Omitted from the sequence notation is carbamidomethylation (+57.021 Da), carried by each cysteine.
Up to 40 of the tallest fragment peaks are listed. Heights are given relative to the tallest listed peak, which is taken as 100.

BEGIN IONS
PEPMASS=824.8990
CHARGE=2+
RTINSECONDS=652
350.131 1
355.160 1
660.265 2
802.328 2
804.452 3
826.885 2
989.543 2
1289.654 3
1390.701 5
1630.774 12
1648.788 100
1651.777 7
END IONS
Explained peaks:
y7	804.45
y9 +NA	989.54
y11 +HY	1289.65
y12 +T	1390.70
b5	660.27
prec	1648.79
Assignment: EETHYNATSSIIQR
Confidence in the match: 90%
Monoisotopic mass: 1647.7853 Da
Matched intensity: 82%
Bond coverage: 4 of 13
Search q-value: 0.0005
Order not fixed by the main ion series: H4-Y5, N6-A7, T8-R14

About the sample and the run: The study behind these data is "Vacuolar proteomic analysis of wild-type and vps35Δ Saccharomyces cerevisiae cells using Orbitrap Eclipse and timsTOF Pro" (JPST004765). Sample organism: Saccharomyces cerevisiae. Label-free proteomics of vacuoles isolated from wild-type and vps35Δ (retromer-deficient) Saccharomyces cerevisiae BY4741 cells harvested at stationary phase. The aim is to identify retromer cargoes that accumulate on vacuoles when retromer fails and that promote vacuolar membrane curvature linked to lipid droplet degradation. Cleavage enzyme: trypsin.